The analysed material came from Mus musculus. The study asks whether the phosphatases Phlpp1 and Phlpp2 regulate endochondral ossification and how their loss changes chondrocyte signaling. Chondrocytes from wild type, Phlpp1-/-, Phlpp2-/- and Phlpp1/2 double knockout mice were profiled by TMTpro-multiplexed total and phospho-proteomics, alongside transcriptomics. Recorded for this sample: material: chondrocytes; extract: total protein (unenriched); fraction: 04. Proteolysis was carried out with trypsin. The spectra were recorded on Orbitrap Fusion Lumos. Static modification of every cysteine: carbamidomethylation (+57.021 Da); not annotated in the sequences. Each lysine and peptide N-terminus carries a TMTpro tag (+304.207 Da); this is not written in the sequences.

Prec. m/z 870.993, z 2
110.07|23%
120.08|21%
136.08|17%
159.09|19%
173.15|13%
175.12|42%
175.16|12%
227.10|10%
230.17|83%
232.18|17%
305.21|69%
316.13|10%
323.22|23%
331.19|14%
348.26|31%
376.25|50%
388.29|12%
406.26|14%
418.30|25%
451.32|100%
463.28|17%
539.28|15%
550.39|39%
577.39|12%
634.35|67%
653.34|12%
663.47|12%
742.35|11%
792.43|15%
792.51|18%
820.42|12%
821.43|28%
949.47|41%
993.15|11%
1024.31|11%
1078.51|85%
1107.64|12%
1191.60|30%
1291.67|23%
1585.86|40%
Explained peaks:
* 451.32 = y1 +K
* 550.39 = y2 +V
* 663.47 = y3 +L
* 792.51 = y4 +E
* 1107.64 = y6 +WE
* 376.25 = b1 +A
* 463.28 = b2 +S
* 634.35 = b4 +GN
* 820.42 = b5 +W
* 949.47 = b6 +E
* 1078.51 = b7 +E
* 1191.60 = b8 +L
* 348.26 = a1
* 792.43 = a5
* 316.13 = int(WE)
* 159.09 = imm. W
* 305.21 = whole tag
Likeliest peptide: ASGNWEELVK
Estimated confidence: 99%
Other contenders: none
PTMs: only the fixed ones
Elemental formula: C66[13C]14H127N15[15N]4O23
Monoisotopic mass: 1739.9703 Da
Intensity explained: 56%
Precursor neutral mass: 1739.971 Da
Order taken from the database: G3-N4